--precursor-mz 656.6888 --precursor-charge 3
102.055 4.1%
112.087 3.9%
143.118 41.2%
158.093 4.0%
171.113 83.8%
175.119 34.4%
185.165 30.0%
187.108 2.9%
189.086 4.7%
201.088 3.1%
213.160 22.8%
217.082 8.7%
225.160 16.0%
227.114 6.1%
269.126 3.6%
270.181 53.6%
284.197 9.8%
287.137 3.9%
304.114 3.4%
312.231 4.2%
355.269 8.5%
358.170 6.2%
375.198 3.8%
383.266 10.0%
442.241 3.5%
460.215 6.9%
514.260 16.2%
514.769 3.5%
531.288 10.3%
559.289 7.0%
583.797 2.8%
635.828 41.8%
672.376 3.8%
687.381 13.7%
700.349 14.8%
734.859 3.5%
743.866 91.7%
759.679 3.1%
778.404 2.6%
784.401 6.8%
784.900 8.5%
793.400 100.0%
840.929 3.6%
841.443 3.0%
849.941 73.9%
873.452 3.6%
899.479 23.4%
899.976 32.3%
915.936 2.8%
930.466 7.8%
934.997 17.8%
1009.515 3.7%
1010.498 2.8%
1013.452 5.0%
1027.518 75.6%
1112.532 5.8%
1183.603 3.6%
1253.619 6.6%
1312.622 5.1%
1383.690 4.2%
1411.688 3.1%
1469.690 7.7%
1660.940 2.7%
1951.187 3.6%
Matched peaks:
y1 +R 175.12
y3 +AE 375.20
y5 +GV 531.29
y7 +GV 687.38
y10 +GGE 930.47
y11 +P 1027.52
y11++ 514.26
y13++ +SR 635.83
y14++ +E 700.35
y15++ +S 743.87
y16++ +V 793.40
y17++ +L 849.94
y18++ +V 899.48
y19++ +A 935.00
b2 +VA 171.11
b3 +V 270.18
b4 +L 383.27
y1-NH3 158.09
y2-NH3 287.14
y3-NH3 358.17
y11-H2O 1009.52
y11-NH3 1010.50
y12-NH3++ 583.80
y13-NH3 1253.62
y15-NH3 1469.69
y15-H2O++ 734.86
y16-H2O++ 784.40
y17-H2O++ 840.93
a2 143.12
a4 355.27
VL-CO internal 185.17
VS internal 187.11
SE-CO internal 189.09
AE internal 201.09
VL internal 213.16
SE internal 217.08
AVL internal 284.20
SES internal 304.11
SESR internal 460.22
immonium E 102.06
immonium R-NH3 112.09
y16-H2O++ M+1 784.90
y18++ M+1 899.98
Peptide: VAVLVSESRPGGEGVGVAER
Probability correct: 99%
Runners-up: n/a
Calculated monoisotopic mass: 1967.0436 Da
Mass error: +0.5 ppm
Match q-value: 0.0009
Measured neutral mass: 1967.045 Da
Order not shown by the fragments: S8-R9, G11-E13, G14-V15, G16-V17, A18-E19

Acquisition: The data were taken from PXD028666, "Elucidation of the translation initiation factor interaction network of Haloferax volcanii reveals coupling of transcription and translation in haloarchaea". Species of origin: Haloferax volcanii. Proteins were proteolysed with trypsin. Instrument used: LTQ Orbitrap Velos. Fragmentation used: HCD.